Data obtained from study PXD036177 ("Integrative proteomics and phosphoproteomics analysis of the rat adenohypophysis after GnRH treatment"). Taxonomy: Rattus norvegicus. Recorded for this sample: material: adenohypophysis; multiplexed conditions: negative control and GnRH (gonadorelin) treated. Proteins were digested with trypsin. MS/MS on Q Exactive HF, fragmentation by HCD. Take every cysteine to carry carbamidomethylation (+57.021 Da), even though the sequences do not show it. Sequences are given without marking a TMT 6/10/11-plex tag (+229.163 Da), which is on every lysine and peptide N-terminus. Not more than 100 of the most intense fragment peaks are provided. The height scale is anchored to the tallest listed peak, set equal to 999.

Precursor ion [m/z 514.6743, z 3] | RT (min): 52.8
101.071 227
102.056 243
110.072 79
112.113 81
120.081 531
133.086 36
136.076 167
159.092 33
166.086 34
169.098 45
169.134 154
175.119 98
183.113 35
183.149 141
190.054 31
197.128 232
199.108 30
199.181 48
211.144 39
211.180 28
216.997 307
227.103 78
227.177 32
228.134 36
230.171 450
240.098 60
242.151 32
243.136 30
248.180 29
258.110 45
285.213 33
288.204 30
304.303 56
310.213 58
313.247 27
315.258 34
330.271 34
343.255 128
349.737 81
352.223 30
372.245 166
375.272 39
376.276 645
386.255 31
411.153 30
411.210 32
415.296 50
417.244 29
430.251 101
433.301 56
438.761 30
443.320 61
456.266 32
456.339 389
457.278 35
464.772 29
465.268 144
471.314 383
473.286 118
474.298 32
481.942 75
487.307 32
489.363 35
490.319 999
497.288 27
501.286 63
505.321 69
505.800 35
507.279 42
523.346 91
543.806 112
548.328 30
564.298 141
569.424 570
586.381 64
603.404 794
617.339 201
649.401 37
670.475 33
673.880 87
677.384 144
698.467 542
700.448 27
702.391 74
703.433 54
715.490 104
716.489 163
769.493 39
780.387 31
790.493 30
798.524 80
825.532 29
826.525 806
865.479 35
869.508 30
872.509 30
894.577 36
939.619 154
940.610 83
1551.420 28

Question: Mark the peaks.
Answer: 376.276 is y1+, 490.319 is y2+, 603.404 is y3+, 716.489 is y4+, 343.255 is b1+, 456.339 is b2+, 569.424 is b3+, 698.467 is b4+, 826.525 is b5+, 939.619 is b6+, 586.381 is y3-NH3+, 315.258 is a1+, 670.475 is a4+, 199.181 is int(LL-CO), 227.177 is int(LL), 228.134 is int(LN), 240.098 is int(EQ-H2O), 242.151 is int(QI), 243.136 is int(LE), 258.110 is int(EQ), 101.071 is immonium Q, 102.056 is immonium E, 230.171 is cleaved tag

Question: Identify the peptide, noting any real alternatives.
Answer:
#1 LLLEQILNK (99%)

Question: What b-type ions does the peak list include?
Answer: b1, b2, b3, b4, b5 and b6.

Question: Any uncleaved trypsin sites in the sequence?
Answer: No missed sites.

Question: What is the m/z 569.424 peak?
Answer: m/z 569.424, ion b3+, the first 3 residues (LLL), charge 1+.